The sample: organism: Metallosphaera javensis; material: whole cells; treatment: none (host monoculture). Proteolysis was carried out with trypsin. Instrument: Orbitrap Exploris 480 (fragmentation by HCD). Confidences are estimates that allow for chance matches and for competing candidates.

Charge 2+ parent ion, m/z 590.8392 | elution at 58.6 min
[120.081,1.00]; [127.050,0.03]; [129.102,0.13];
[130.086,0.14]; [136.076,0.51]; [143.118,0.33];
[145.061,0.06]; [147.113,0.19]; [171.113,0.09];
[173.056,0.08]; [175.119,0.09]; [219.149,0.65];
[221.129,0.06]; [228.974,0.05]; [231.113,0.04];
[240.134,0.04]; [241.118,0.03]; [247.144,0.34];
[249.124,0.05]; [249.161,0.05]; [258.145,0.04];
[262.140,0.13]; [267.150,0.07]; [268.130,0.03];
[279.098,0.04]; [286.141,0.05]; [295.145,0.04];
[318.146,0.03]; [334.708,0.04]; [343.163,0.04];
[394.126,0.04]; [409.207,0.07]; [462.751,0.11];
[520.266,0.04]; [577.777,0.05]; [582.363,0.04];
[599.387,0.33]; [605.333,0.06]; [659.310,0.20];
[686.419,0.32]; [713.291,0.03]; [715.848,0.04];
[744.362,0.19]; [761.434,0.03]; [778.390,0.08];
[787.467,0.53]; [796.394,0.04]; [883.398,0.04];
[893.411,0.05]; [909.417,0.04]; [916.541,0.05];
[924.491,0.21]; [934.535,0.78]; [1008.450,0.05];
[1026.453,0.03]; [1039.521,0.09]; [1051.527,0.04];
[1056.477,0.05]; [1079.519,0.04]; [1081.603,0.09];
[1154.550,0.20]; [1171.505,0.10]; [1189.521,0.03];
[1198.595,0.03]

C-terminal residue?
Arginine, i.e. R.

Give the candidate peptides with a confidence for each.
VFFTSPTLLR
P(correct): 99%

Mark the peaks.
- immonium F, 120.081
- y1, 175.119
- a2, 219.149
- FT-CO internal, 221.129
- FT-H2O internal, 231.113
- b2, 247.144
- FT internal, 249.124
- FF-CO internal, 267.150
- FF internal, 295.145
- y6-H2O++, 334.708
- y5-NH3, 582.363
- y5, 599.387
- y6, 686.419
- y7, 787.467
- y8, 934.535
- y9, 1081.603
Likely also present: DGLGLYDDYRPVFDK [z=3] - y1 147.113, b2 173.056, y2 262.140, b3 286.141, b4 343.163, y3 409.207, y5 605.333, y6 761.434, y7 924.491, y8 1039.521, y9 1154.550